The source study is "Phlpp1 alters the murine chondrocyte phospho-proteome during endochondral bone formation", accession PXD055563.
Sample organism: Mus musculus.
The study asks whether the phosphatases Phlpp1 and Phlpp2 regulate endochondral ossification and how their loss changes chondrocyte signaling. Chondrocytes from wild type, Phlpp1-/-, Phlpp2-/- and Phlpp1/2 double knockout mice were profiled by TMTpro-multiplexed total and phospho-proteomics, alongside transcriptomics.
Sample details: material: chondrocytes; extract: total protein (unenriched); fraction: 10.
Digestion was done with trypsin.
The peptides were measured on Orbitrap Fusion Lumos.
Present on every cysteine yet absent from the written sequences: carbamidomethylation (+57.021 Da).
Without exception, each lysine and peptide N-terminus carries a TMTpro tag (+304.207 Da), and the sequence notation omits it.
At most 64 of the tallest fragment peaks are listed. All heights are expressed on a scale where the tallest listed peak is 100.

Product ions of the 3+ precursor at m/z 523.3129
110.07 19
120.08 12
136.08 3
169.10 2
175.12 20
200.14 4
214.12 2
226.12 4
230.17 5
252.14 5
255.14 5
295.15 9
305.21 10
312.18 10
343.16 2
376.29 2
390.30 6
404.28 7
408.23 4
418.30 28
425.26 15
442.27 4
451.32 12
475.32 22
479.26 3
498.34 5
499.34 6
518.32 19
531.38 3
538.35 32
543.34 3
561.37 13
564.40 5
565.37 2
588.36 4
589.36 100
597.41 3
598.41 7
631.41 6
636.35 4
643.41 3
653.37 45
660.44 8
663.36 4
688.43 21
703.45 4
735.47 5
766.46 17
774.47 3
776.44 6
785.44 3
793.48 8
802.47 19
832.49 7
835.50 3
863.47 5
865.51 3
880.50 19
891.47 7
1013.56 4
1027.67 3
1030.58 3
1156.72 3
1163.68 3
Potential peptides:
- LGNVNIDIIHR - 0.99
Modified residues: only the fixed ones
Calculated mass: 1566.9167 Da
Share of listed intensity explained: 70%
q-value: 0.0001
From protein: Small subunit processome component 20 homolog (Utp20, Q5XG71)
Residues: 23-33
Protein's organism: Mus musculus
Observed mass: 1566.917 Da
Residues whose order the peaks leave open: none
Peak annotations:
110.07 19 imm. H
120.08 12 ?
136.08 3 ?
169.10 2 ?
175.12 20 y1+
200.14 4 ?
214.12 2 int NV
226.12 4 ?
230.17 5 ?
252.14 5 ?
255.14 5 ?
295.15 9 y2-NH3+
305.21 10 tag ion
312.18 10 y2+
343.16 2 int NID
376.29 2 ?
390.30 6 a1+
404.28 7 ?
408.23 4 y3-NH3+
418.30 28 b1+
425.26 15 y3+
442.27 4 ?
451.32 12 ?
475.32 22 b2+
479.26 3 int DIIH
498.34 5 ?
499.34 6 ?
518.32 19 ?
531.38 3 ?
538.35 32 y4+
543.34 3 ?
561.37 13 a3+
564.40 5 ?
565.37 2 ?
588.36 4 ?
589.36 100 b3+
597.41 3 ?
598.41 7 ?
631.41 6 ?
636.35 4 y5-NH3+
643.41 3 ?
653.37 45 y5+
660.44 8 a4+
663.36 4 ?
688.43 21 b4+
703.45 4 ?
735.47 5 ?
766.46 17 y6+
774.47 3 a5+
776.44 6 ?
785.44 3 b5-NH3+
793.48 8 ?
802.47 19 b5+
832.49 7 ?
835.50 3 ?
863.47 5 y7-NH3+
865.51 3 ?
880.50 19 y7+
891.47 7 ?
1013.56 4 b7-NH3+
1027.67 3 ?
1030.58 3 b7+
1156.72 3 ?
1163.68 3 ?